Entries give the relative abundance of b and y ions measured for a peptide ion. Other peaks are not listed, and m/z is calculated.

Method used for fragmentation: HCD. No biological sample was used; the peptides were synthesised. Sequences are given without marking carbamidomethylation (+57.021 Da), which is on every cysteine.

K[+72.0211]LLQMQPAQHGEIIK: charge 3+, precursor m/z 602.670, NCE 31
147.1128 / 75 (y1)
187.1441 / 6 (y3^2)
260.1969 / 21 (y2)
278.1787 / 1 (b4^2)
314.2074 / 57 (b2)
373.2809 / 12 (y3)
427.2915 / 46 (b3)
456.2546 / 4 (b7^2)
496.7798 / 45 (y9^2)
502.3235 / 6 (y4)
555.3501 / 23 (b4)
559.3450 / 21 (y5)
560.8091 / 7 (y10^2)
626.3293 / 8 (y11^2)
686.3906 / 5 (b5)
690.3586 / 15 (y12^2)
696.4039 / 24 (y6)
717.3639 / 3 (b12^2)
746.9007 / 19 (y13^2)
814.4492 / 21 (b6)
824.4625 / 2 (y7)
895.4996 / 11 (y8)
982.5390 / 1 (b8)
992.5524 / 100 (y9)
1251.6514 / 17 (y11)

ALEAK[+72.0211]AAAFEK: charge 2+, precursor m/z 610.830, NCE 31
147.1128 / 32 (y1)
185.1284 / 100 (b2)
276.1554 / 10 (y2)
283.1526 / 1 (y5^2)
293.1658 / 2 (b5^2)
314.1711 / 31 (b3)
364.2029 / 2 (b7^2)
385.2082 / 11 (b4)
418.7292 / 6 (y7^2)
423.2238 / 27 (y3)
473.2556 / 1 (b9^2)
494.2609 / 31 (y4)
518.7691 / 2 (y9^2)
565.2980 / 39 (y5)
575.3112 / 3 (y10^2)
585.3243 / 4 (b5)
636.3351 / 73 (y6)
656.3614 / 3 (b6)
727.3985 / 1 (b7)
798.4356 / 3 (b8)
836.4512 / 39 (y7)
907.4883 / 52 (y8)
945.5040 / 1 (b9)
1036.5310 / 52 (y9)
1149.6150 / 1 (y10)

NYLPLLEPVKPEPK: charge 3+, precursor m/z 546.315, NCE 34
147.1128 / 16 (y1)
187.1077 / 9 (y3^2)
244.1656 / 58 (y2)
278.1135 / 49 (b2)
391.1976 / 39 (b3)
397.7422 / 17 (y7^2)
470.2609 / 45 (y4)
518.8055 / 9 (y9^2)
575.3475 / 11 (y10^2)
598.3559 / 11 (y5)
623.8739 / 59 (y11^2)
680.4160 / 15 (y12^2)
794.4771 / 100 (y7)
923.5197 / 30 (y8)
1036.6038 / 45 (y9)
1149.6877 / 16 (y10)

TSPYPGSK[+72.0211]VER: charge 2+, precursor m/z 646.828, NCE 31
175.1190 / 15 (y1)
189.0870 / 9 (b2)
286.1397 / 2 (b3)
304.1616 / 1 (y2)
345.6927 / 1 (y5^2)
374.2034 / 1 (y6^2)
422.7298 / 61 (y7^2)
449.2031 / 1 (b4)
495.2505 / 2 (b9^2)
504.2614 / 10 (y8^2)
546.2559 / 2 (b5)
552.7878 / 9 (y9^2)
596.3038 / 2 (y10^2)
690.3781 / 3 (y5)
747.3995 / 11 (y6)
844.4523 / 100 (y7)
1007.5156 / 10 (y8)
1104.5684 / 11 (y9)

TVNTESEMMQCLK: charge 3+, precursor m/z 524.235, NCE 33
147.1128 / 100 (y1)
201.1234 / 21 (b2)
260.1969 / 12 (y2)
420.2275 / 41 (y3)

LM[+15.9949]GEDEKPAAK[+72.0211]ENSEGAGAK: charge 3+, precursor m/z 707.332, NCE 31
147.1128 / 36 (y1)
202.1186 / 2 (y5^2)
218.1499 / 5 (y2)
261.1267 / 40 (b2)
275.1714 / 22 (y3)
318.1482 / 12 (b3)
346.2085 / 2 (y4)
403.2299 / 22 (y5)
431.6987 / 3 (y9^2)
447.1908 / 2 (b4)
494.2262 / 1 (b9^2)
531.7567 / 13 (y10^2)
532.2725 / 12 (y6)
602.7938 / 5 (y12^2)
619.3046 / 24 (y7)
651.3203 / 14 (y13^2)
691.2603 / 5 (b6)
715.3677 / 17 (y14^2)
733.3475 / 20 (y8)
779.8890 / 5 (y15^2)
837.4025 / 16 (y16^2)
862.3901 / 32 (y9)
901.9238 / 3 (y17^2)
930.4345 / 100 (y18^2)
987.4415 / 1 (b19^2)
987.4452 / 1 (b9)
1003.9522 / 9 (y19^2)
1058.4823 / 1 (b10)
1062.5062 / 6 (y10)
1133.5433 / 4 (y11)
1204.5804 / 7 (y12)
1301.6332 / 48 (y13)
1429.7281 / 1 (y14)
1558.7708 / 1 (y15)

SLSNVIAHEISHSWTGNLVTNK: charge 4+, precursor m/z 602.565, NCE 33
147.1128 / 45 (y1)
181.6053 / 24 (y3^2)
201.1234 / 100 (b2)
261.1557 / 46 (y2)
288.1554 / 9 (b3)
362.2034 / 76 (y3)
461.2718 / 38 (y4)
501.2667 / 10 (b5)
574.3559 / 13 (y5)
598.6358 / 10 (y16^3)
669.3533 / 17 (y18^3)
672.3387 / 8 (y12^2)
688.3988 / 7 (y6)
736.3783 / 46 (y20^3)
745.4203 / 45 (y7)
793.4021 / 10 (y14^2)
846.4680 / 52 (y8)
860.4261 / 11 (b16^2)
861.9315 / 31 (y15^2)
897.4501 / 55 (y16^2)
951.4894 / 18 (b9)
953.9921 / 45 (y17^2)
1003.5264 / 13 (y18^2)
1032.5472 / 43 (y9)
1119.5793 / 43 (y10)
1343.6703 / 16 (y12)
1456.7543 / 9 (y13)

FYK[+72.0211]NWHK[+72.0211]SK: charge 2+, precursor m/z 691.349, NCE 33
147.1128 / 49 (y1)
234.1448 / 39 (y2)
311.1390 / 16 (b2)
313.1526 / 5 (b4^2)
434.2609 / 62 (y3)
511.2551 / 36 (b3)
536.2827 / 40 (y7^2)
571.3198 / 70 (y4)
617.8144 / 43 (y8^2)
625.2980 / 9 (b4)
757.3992 / 43 (y5)
871.4421 / 100 (y6)
948.4363 / 8 (b6)
1071.5582 / 91 (y7)
1148.5524 / 6 (b7)
1234.6215 / 17 (y8)
1235.5844 / 14 (b8)